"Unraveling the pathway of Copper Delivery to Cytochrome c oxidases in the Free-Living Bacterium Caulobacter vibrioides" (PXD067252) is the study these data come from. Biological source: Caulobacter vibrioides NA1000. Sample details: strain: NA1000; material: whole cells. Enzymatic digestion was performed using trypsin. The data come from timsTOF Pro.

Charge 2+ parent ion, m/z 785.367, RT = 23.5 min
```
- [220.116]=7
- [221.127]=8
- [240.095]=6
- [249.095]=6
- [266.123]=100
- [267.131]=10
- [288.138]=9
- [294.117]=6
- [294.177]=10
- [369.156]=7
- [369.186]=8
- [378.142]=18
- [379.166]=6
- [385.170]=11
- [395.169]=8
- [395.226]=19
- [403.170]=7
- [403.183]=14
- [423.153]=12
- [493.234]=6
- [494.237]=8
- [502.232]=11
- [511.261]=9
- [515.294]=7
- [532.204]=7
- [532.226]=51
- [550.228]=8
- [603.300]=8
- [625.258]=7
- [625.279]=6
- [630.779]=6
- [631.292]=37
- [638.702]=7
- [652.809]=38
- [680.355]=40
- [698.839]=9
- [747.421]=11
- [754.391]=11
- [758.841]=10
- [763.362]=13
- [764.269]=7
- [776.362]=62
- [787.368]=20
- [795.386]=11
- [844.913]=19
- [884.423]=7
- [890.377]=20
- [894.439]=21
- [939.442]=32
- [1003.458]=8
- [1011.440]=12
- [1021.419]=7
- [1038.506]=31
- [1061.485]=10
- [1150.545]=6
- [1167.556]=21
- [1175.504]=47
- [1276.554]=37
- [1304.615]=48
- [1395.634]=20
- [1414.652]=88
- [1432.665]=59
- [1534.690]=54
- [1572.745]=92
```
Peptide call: HQHEVGSDLGDTFK
ID confidence: secure
Mods: none
Calculated monoisotopic mass: 1568.7219 Da
Bonds covered: 10 of 13
Protein match: Isocitrate lyase (CCNA_01841, A0A0H3C983)
Precursor neutral mass: 1568.719 Da
Assignments: b2-NH3+ = 249.095 | b2+ = 266.123 | y2+ = 294.177 | b7-H2O++ = 379.166 | b3-H2O+ = 385.170 | internal-QHE = 395.169 | y3+ = 395.226 | b3+ = 403.183 | y4-NH3+ = 493.234 | internal-QHEV = 494.237 | b9++ = 502.232 | b4+ = 532.226 | a5+ = 603.300 | b5+ = 631.292 | y12++ = 652.809 | y6+ = 680.355 | prec-H2O++ = 776.362 | y7+ = 795.386 | b8+ = 890.377 | y9+ = 939.442 | b9+ = 1003.458 | y10+ = 1038.506 | y11+ = 1167.556 | b11+ = 1175.504 | b12+ = 1276.554 | y12+ = 1304.615 | y13-H2O+ = 1414.652 | y13+ = 1432.665